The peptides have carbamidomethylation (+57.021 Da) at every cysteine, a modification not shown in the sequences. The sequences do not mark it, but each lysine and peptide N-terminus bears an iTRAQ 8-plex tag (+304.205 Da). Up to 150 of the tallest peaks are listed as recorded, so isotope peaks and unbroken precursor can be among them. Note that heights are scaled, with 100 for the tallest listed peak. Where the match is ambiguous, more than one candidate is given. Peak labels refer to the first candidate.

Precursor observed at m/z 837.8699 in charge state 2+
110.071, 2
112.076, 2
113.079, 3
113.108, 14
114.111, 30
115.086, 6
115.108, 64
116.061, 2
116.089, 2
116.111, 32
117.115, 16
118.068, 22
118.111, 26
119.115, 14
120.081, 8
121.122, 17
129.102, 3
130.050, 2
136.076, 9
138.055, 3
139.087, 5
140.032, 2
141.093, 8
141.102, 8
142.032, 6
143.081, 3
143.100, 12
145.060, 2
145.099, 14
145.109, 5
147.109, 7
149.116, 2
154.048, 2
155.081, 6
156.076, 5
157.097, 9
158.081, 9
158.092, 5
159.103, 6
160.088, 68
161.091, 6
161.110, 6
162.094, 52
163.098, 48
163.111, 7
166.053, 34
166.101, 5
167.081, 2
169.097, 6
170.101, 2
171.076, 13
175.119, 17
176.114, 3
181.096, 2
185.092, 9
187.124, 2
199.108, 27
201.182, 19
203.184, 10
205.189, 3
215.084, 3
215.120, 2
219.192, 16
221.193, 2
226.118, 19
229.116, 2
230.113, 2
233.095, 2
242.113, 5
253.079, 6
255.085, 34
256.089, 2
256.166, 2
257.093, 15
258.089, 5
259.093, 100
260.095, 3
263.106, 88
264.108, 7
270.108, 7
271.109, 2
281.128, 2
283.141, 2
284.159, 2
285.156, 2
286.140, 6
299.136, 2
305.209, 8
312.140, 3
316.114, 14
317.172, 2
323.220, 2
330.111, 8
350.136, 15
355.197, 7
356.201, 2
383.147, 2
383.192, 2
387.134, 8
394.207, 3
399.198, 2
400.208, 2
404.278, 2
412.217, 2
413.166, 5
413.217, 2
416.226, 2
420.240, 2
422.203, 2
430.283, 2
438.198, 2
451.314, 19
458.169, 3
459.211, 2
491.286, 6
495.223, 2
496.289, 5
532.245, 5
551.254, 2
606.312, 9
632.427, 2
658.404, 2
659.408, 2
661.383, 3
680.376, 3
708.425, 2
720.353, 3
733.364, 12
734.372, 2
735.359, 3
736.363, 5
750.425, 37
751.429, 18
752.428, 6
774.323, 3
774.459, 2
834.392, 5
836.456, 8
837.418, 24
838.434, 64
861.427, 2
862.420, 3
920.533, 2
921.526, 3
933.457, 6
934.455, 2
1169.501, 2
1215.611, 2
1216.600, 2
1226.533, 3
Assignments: 113.108 -> tag reporter | 114.111 -> tag reporter | 115.108 -> tag reporter | 116.111 -> tag reporter | 117.115 -> tag reporter | 118.111 -> tag reporter | 119.115 -> tag reporter | 121.122 -> tag reporter | 136.076 -> imm(Y) | 166.053 -> y1 | 199.108 -> y2-CH4SO | 263.106 -> y2 | 264.108 -> y2 13C | 305.209 -> tag ion | 350.136 -> y3 | 491.286 -> b1 | 606.312 -> b2 | 720.353 -> b3 | 834.392 -> b4 | 1169.501 -> b7 | 1226.533 -> b8
Possible peptides:
  WDNNYGDGVSPM[+15.9949] (high)
  WDNNYGDGVSP[+15.9949]M (very low)
Mods: oxidation on M12
Molecular formula: C65[13C]7H103N18[15N]O25S
Mass error: -2.7 ppm
Intensity explained: 29%
Bond coverage: 9 of 11
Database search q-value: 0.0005
Protein match: Protein-glutamine gamma-glutamyltransferase 2 (TGM2, P21980)
Position in protein: 241-252
Organism: Homo sapiens
Peptide ends: one end was not made by the enzyme

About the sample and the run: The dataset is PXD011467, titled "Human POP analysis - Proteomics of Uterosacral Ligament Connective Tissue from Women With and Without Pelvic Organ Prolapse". Sampled organism(s): Homo sapiens. Experimental condition: material: uterosacral ligament connective tissue. Digestion was done with trypsin. The data come from Q Exactive.